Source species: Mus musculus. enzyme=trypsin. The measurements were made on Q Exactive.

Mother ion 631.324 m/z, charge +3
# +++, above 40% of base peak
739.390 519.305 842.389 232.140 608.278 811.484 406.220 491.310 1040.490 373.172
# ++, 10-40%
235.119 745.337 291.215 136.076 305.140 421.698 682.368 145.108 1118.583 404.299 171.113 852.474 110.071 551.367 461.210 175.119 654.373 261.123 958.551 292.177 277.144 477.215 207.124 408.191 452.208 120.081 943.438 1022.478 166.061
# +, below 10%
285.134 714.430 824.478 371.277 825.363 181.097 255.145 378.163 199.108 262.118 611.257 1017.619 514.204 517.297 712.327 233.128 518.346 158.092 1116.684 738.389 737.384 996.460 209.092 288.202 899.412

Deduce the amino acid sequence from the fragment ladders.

Given a precursor m/z of 631.324 and a charge of 3+, the neutral mass equals 1890.950 Da.

y ladder, read from the C-terminal end, beginning with water plus a proton (19.018):
y1 175.119: +156.101 = R
y2 232.140: +57.021 = G
y4 461.210: +229.070 = a gap that could be D + N
y5 608.278: +147.068 = F
y6 745.337: +137.059 = H
y7 842.389: +97.052 = P
y8 943.438: +101.049 = T
y9 1040.490: +97.052 = P
Going from the last y ion to the whole peptide (MH+): 851.47 = residues left unassigned

Stepping through the b ions from the N-terminus, beginning from a proton (1.007):
b1 292.177: +291.170 = F with the terminal +144.10
b2 406.220: +114.043 = N
b3 519.305: +113.085 = L/I
b4 682.368: +163.063 = Y
b5 739.390: +57.022 = G
b6 852.474: +113.084 = L/I

The steps fix (itraq4)-FNLYGLPTPHF[gap 229.070]GR, where a mass stands for residues that they leave open. Leu and Ile weigh the same, so both are written L.

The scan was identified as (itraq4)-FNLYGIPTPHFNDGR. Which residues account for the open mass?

229.070 = ND (calculated 229.070)
The peptide's calculated mass is 1890.950 Da.

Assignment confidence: secure, 99%
Explained peaks:
110.071 → immonium H
120.081 → immonium F
136.076 → immonium Y
145.108 → cleaved tag
158.092 → y1-NH3
171.113 → internal-GI
175.119 → y1
181.097 → internal-PT-H2O
199.108 → internal-PT
207.124 → internal-PH-CO
232.140 → y2
235.119 → internal-PH
262.118 → internal-FN
285.134 → internal-HF
292.177 → b1
373.172 → y6^2+
406.220 → b2
421.698 → y7^2+
461.210 → y4
491.310 → a3
514.204 → internal-HFND
519.305 → b3
608.278 → y5
611.257 → internal-PHFND
654.373 → a4
682.368 → b4
739.390 → b5
745.337 → y6
824.478 → a6
825.363 → y7-NH3
842.389 → y7
852.474 → b6
943.438 → y8
1022.478 → y9-H2O
1040.490 → y9